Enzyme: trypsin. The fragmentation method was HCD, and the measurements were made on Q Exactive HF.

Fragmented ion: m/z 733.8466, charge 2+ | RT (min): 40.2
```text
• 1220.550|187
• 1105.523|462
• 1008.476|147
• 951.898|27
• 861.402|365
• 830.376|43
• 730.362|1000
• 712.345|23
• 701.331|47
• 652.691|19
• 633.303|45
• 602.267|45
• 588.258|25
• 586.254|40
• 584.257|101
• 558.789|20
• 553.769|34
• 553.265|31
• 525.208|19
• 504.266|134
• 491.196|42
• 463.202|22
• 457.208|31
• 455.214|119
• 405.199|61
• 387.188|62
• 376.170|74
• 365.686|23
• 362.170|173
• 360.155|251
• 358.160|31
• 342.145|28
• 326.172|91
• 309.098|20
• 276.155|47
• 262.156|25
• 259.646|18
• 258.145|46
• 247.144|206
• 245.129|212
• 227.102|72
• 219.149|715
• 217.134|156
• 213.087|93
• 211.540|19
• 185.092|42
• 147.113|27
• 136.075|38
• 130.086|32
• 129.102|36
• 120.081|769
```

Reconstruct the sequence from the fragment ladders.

The precursor is at m/z 733.8466, its charge is 2+, and its neutral mass is 1465.679 Da.

y-ion ladder, read starting at the C-terminus, from H2O plus a proton (19.018):
y1 147.113: +128.095 = K
y2 276.155: +129.042 = E
y3 405.199: +129.044 = E
y4 504.266: +99.067 = V
y5 633.303: +129.037 = E
y6 730.362: +97.059 = P
y7 861.402: +131.040 = M
y8 1008.476: +147.074 = F
y9 1105.523: +97.047 = P
y10 1220.550: +115.027 = D
What remains between the final y ion and the whole peptide (MH+)? 246.14 = perhaps F + V (order unknown)

b series, N-terminal end first, starting from the mass of a proton (1.007):
b2 247.144: +246.137 = perhaps F + V (order unknown)
b3 362.170: +115.026 = D

Partial sequence: (246.137 Da)DPFMPEVEEK.

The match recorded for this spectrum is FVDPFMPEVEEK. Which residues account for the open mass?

246.137: FV, 246.137 by calculation
The whole peptide comes to 1465.680 Da, against 1465.679 measured.

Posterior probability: 99%
Labelled peaks:
- 147.113: y1+
- 276.155: y2+
- 405.199: y3+
- 504.266: y4+
- 633.303: y5+
- 730.362: y6+
- 365.686: y6++
- 861.402: y7+
- 1008.476: y8+
- 1105.523: y9+
- 553.265: y9++
- 1220.550: y10+
- 247.144: b2+
- 362.170: b3+
- 129.102: y1-H2O+
- 130.086: y1-NH3+
- 258.145: y2-H2O+
- 387.188: y3-H2O+
- 712.345: y6-H2O+
- 602.267: y10-NH3++
- 219.149: a2+
- 185.092: internal DP-CO
- 213.087: internal DP
- 217.134: internal PF-CO
- 227.102: internal PE
- 245.129: internal PF
- 326.172: internal PEV
- 358.160: internal EVE
- 360.155: internal DPF
- 376.170: internal PFM
- 455.214: internal PEVE
- 457.208: internal MPEV
- 491.196: internal DPFM
- 584.257: internal PEVEE
- 701.331: internal PFMPEV
- 120.081: imm(F)
- 553.769: y9++ isotope